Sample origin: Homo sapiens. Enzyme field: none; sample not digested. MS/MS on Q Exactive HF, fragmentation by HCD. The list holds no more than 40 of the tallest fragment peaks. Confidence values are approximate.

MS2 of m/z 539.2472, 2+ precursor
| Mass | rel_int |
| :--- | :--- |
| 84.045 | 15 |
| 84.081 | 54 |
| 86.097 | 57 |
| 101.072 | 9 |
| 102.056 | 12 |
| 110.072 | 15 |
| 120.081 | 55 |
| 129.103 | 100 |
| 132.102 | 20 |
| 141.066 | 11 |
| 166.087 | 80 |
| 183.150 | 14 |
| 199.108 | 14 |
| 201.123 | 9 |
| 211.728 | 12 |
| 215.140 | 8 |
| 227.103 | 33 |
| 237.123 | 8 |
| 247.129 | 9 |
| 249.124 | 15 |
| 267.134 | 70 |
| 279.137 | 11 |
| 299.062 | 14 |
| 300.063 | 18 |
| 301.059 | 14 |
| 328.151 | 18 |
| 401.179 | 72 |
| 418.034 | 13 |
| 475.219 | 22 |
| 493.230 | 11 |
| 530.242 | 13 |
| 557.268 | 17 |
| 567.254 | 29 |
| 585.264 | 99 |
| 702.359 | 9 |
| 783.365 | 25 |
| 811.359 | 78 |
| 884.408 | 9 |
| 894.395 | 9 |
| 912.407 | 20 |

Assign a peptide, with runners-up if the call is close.
REDPSPETF - near certain, 99%

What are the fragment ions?
imm E-H2O 84.045
imm E 102.056
imm F 120.081
y1 166.087
int PE-CO 199.108
int PE 227.103
y2-H2O 249.124
y2 267.134
int PET 328.151
b3 401.179
y4-H2O 475.219
y4 493.230
prec-H2O(2+) 530.242
a5 557.268
b5-H2O 567.254
b5 585.264
a7 783.365
b7 811.359
a8 884.408
b8-H2O 894.395
b8 912.407

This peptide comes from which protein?
Zinc finger and SCAN domain-containing protein 25 (ZSCAN25, Q6NSZ9), residues 33 to 41.